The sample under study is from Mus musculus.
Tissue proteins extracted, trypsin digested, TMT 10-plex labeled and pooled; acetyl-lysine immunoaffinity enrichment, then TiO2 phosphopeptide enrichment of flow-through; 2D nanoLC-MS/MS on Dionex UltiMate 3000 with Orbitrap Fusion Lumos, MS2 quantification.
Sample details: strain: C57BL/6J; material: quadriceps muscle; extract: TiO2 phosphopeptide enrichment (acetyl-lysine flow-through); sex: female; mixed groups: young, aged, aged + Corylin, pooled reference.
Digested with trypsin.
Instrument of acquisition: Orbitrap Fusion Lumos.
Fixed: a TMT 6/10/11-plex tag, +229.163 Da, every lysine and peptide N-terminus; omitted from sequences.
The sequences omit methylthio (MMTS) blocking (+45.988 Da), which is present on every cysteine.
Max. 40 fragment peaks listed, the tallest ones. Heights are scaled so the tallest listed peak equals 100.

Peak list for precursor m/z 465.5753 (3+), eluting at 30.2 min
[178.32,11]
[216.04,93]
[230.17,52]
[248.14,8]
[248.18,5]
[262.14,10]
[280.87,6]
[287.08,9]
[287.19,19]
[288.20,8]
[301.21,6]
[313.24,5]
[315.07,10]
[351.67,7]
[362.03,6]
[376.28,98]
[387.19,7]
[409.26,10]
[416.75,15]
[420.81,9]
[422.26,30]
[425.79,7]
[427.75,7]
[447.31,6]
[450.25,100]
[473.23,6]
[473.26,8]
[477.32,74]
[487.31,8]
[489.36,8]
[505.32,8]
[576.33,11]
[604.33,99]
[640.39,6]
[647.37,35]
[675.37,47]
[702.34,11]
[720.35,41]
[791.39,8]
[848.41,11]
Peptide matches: {"GYPGAY[+79.9663]TK": "99%"}
Mods: phosphorylation on Y6
Calculated mass: 1393.7049 Da
Mass error: -0.6 ppm
Explained intensity: 83%
Taxon: Mus musculus
Order not shown by the fragments: none
Matched peaks: 216.04 immonium Y(ph); 230.17 tag ion; 287.08 internal AY[+79.9663]-CO; 287.19 b1; 315.07 internal AY[+79.9663]; 351.67 y3-H2O(2+); 376.28 y1; 387.19 y4-H2O(2+); 422.26 a2; 450.25 b2; 473.23 y6(2+); 477.32 y2; 576.33 a4; 604.33 b4; 647.37 a5; 675.37 b5; 702.34 y3-H2O; 720.35 y3; 791.39 y4; 848.41 y5